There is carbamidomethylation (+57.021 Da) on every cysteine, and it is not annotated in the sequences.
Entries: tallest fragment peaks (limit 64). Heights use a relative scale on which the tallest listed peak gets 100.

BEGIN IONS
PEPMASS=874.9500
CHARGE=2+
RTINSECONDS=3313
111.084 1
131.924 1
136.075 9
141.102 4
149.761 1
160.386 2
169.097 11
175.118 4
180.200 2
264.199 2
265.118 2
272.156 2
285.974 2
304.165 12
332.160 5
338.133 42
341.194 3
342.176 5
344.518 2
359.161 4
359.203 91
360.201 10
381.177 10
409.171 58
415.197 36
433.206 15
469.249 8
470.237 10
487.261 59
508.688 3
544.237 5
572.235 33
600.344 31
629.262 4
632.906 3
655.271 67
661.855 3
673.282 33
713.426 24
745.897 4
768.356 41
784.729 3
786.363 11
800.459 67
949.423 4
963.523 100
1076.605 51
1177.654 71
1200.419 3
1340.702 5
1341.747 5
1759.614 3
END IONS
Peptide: [Gln->pyro-Glu]-QEPAYTLYSLIQPSR (0.90)
Theoretical neutral mass: 1747.8781 Da; Precursor mass error: +4.2 ppm; Explained intensity: 90%; Backbone bonds with an ion: 11 of 14; Protein's organism: Homo sapiens
Ion assignments: 136.075 = imm. Y | 141.102 = int PA-28 | 169.097 = int PA | 175.118 = y1 | 265.118 = int YT | 332.160 = int PAY | 338.133 = b3 | 341.194 = y3-18 | 342.176 = y3-17 | 359.203 = y3 | 381.177 = a4 | 409.171 = b4 | 433.206 = int PAYT | 469.249 = y4-18 | 470.237 = y4-17 | 487.261 = y4 | 544.237 = a5 | 572.235 = b5 | 600.344 = y5 | 655.271 = b6-18 | 661.855 = y11-18^2 | 673.282 = b6 | 713.426 = y6 | 745.897 = y13-18^2 | 768.356 = b7-18 | 786.363 = b7 | 800.459 = y7 | 949.423 = b8 | 963.523 = y8 | 1076.605 = y9 | 1177.654 = y10 | 1340.702 = y11

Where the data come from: Source organism: Homo sapiens. Spectra were acquired by HCD fragmentation.